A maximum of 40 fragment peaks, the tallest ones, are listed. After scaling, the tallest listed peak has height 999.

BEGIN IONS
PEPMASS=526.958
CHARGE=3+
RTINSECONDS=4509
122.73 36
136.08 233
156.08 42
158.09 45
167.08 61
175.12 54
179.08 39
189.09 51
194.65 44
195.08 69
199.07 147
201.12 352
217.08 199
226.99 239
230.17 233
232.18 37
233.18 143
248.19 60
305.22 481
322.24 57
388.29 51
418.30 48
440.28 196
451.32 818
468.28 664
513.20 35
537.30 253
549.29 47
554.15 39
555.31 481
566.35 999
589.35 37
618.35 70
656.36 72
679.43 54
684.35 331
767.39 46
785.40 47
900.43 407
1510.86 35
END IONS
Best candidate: [TMTpro]-YSETDLDK[TMTpro] [0.99]
PTMs: a TMTpro tag on the N-terminus and a TMTpro tag on K8 | Calculated mass: 1577.8434 Da | Share of listed intensity explained: 75% | Bond coverage: 7 of 7 | Precursor neutral mass: 1577.852 Da | Residues the ladder does not order: none
Annotation: 136.08 (imm Y) | 189.09 (SE-CO internal) | 199.07 (SE-H2O internal) | 217.08 (SE internal) | 305.22 (tag ion) | 440.28 (a1) | 451.32 (y1) | 468.28 (b1) | 537.30 (b2-H2O) | 555.31 (b2) | 566.35 (y2) | 656.36 (a3) | 679.43 (y3) | 684.35 (b3) | 767.39 (b4-H2O) | 785.40 (b4) | 900.43 (b5)

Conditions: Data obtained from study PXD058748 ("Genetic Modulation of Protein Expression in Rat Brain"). The origin of the sample is Rattus norvegicus. Recorded for this sample: material: whole brain. Protein digestion was performed with trypsin. Spectra were recorded on Orbitrap Fusion using HCD fragmentation.